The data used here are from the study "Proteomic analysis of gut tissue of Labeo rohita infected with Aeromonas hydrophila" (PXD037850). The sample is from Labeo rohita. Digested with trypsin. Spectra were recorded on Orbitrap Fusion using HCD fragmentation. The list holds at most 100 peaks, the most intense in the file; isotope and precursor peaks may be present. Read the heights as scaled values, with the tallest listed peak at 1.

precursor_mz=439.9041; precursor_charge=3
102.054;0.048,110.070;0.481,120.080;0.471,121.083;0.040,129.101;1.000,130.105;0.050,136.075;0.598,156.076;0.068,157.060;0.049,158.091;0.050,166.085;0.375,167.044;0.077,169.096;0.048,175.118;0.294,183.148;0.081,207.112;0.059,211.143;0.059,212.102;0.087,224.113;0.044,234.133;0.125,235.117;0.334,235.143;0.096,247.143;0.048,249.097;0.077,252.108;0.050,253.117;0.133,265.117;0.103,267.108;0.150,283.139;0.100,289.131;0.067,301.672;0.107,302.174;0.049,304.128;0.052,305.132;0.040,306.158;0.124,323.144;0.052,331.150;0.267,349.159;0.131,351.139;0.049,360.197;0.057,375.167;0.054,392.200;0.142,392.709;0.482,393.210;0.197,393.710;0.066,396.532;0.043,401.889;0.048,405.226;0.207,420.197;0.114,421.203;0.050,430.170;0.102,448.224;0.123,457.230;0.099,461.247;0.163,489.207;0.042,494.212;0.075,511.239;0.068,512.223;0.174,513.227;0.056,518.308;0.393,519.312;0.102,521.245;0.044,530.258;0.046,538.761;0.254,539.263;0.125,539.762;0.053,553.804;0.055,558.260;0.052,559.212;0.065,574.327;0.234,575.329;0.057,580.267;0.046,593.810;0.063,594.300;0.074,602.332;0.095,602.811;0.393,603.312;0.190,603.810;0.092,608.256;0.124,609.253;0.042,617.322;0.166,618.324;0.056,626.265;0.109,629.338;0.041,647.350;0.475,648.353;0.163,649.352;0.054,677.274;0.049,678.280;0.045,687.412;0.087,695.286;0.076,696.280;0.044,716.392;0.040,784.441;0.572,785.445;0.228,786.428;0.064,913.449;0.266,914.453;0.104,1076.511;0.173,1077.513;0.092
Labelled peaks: 102.054 is immonium E | 110.070 is immonium H | 136.075 is immonium Y | 158.091 is y1-NH3 | 175.118 is y1 | 289.131 is y2-NH3 | 306.158 is y2 | 392.709 is y6^2 | 393.210 is y6^2 M+1 | 393.710 is y6^2 M+2 | 405.226 is y3 | 421.203 is int(KYE) | 430.170 is int(YEH) | 448.224 is y7-H2O^2 | 457.230 is y7^2 | 518.308 is y4 | 519.312 is y4 M+1 | 538.761 is y8^2 | 539.263 is y8^2 M+1 | 539.762 is y8^2 M+2 | 558.260 is int(KYEH) | 559.212 is int(YEHE) | 594.300 is y9-NH3^2 | 602.811 is y9^2 | 603.312 is y9^2 M+1 | 603.810 is y9^2 M+2 | 629.338 is y5-H2O | 647.350 is y5 | 648.353 is y5 M+1 | 649.352 is y5 M+2 | 913.449 is y7 | 914.453 is y7 M+1 | 1076.511 is y8 | 1077.513 is y8 M+1
Call: IKYEHELVMR [almost certain, 99%]
Modified residues: none | Mass error: -0.5 ppm | Neutral mass: 1316.690 Da | Residues whose order the peaks leave open: none
Probably co-isolated: LPANHPLLTGQR [z=3] - 211.143 is b2 | 360.197 is y3 | 461.247 is y4 | 574.327 is y5 | 687.412 is y6